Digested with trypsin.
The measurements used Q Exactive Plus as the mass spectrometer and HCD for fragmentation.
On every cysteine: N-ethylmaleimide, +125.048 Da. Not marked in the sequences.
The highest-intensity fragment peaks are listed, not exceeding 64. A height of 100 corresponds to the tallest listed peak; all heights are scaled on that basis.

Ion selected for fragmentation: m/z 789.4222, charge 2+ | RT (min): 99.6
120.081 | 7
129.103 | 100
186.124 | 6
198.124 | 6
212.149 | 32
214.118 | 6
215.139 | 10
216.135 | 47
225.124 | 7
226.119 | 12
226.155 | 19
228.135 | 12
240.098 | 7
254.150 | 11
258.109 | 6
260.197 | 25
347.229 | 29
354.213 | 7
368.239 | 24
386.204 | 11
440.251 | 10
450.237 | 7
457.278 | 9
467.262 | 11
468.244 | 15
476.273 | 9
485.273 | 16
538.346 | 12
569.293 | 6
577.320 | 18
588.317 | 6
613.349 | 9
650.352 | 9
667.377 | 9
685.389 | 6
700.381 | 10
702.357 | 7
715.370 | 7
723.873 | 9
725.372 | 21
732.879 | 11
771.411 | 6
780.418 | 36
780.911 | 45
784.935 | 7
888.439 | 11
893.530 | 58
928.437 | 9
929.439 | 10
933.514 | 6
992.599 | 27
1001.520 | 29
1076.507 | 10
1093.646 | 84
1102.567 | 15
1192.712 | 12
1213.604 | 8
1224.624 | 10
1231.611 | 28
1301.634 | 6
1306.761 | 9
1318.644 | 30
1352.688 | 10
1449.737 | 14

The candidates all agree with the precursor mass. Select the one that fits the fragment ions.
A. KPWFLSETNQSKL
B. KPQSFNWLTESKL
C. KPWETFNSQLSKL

B, that is, KPQSFNWLTESKL. Ion matches (b and y): 9 for A, 18 for B and 9 for C.

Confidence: high, 99%
Assigned peaks: {"y2": 260.197, "y3": 347.229, "y4": 476.273, "y5": 577.320, "y10": 1224.624, "y11": 1352.688, "y12": 1449.737, "y12²⁺": 725.372, "b2": 226.155, "b3": 354.213, "b5": 588.317, "b6": 702.357, "b7": 888.439, "b8": 1001.520, "b9": 1102.567, "b10": 1231.611, "b11": 1318.644, "b12²⁺": 723.873, "b10-H2O": 1213.604, "precursor-H2O²⁺": 780.418, "precursor-NH3²⁺": 780.911, "imm. F": 120.081}